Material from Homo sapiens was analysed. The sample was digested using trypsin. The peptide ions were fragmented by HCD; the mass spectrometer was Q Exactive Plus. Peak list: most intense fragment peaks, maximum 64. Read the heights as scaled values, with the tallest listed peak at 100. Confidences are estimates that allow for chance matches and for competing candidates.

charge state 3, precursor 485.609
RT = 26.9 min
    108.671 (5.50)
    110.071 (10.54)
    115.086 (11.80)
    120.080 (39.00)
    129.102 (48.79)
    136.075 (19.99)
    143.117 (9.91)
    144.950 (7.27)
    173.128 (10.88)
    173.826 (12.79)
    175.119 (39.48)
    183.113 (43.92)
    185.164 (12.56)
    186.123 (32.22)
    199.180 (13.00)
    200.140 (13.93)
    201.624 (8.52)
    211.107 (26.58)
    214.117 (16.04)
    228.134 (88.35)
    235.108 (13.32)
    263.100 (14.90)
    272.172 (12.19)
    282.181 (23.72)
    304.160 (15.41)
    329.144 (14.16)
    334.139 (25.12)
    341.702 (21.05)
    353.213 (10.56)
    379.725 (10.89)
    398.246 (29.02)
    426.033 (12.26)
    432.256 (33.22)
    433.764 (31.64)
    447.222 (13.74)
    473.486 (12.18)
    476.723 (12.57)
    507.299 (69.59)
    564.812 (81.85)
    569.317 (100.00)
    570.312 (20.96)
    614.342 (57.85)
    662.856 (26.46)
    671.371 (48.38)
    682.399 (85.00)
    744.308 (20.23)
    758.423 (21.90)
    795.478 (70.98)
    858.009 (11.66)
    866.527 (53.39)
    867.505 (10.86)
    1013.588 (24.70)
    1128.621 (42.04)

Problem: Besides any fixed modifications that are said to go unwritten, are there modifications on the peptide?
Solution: The answer is no.

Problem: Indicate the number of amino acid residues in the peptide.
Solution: Peptide length = 12 residues.

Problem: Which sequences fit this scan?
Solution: LNVDFALIHKER [99%]

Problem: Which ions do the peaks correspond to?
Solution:
569.317 y4
228.134 b2
682.399 y5
564.812 y9(2+)
795.478 y6
507.299 y8(2+)
614.342 y10(2+)
866.527 y7
671.371 y11(2+)
1128.621 y9
175.119 y1
120.080 F immonium
432.256 y3
186.123 int NV-CO
433.764 y7(2+)
398.246 y6(2+)
211.107 b2-NH3
662.856 y11-NH3(2+)
334.139 int DFA
1013.588 y8
341.702 y5(2+)
214.117 int NV
304.160 y2
329.144 int NVD
200.140 a2
447.222 int DFAL
110.071 H immonium

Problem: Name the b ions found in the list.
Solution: b2.

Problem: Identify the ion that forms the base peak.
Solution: The ion at m/z 569.317 is y4, corresponding to the last 4 residues (HKER), charge 1+.

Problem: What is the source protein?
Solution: Ribose-phosphate pyrophosphokinase 1 (PRPS1, P60891), residues 185 to 196 (shared; other genes: 1).

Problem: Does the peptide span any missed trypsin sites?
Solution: Missed sites: 1, after K10.